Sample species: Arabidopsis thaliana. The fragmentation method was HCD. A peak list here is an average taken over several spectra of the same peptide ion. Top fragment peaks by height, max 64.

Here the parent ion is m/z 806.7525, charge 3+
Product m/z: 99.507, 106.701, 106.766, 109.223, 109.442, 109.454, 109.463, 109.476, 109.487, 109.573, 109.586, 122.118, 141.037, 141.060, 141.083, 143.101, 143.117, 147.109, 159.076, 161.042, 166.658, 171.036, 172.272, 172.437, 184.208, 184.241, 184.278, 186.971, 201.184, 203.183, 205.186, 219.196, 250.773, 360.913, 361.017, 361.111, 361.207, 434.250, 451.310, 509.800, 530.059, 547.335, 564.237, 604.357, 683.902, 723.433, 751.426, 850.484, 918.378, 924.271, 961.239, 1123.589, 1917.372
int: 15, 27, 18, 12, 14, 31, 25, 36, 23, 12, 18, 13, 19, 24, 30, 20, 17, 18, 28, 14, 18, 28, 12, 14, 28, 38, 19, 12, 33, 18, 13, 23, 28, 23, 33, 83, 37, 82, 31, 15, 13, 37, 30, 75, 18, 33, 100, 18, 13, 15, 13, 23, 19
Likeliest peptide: (+304.21)-EIGFVSADVGLDADNC(+57.02)K(+304.21) (90%)
Modified residues: an iTRAQ 8-plex tag on the N-terminus, carbamidomethylation on C16 and an iTRAQ 8-plex tag on K17 | Bonds covered: 7 of 16 | Protein: S-adenosylmethionine synthase 4 (METK4, Q9LUT2) | Protein's organism: Arabidopsis thaliana | Residues the ladder does not order: S6-D8, V9-C16
Ion assignments: 434.25: b1; 451.31: y1; 547.34: b2; 604.36: b3; 723.43: a4; 751.43: b4; 850.48: b5; 1123.59: b8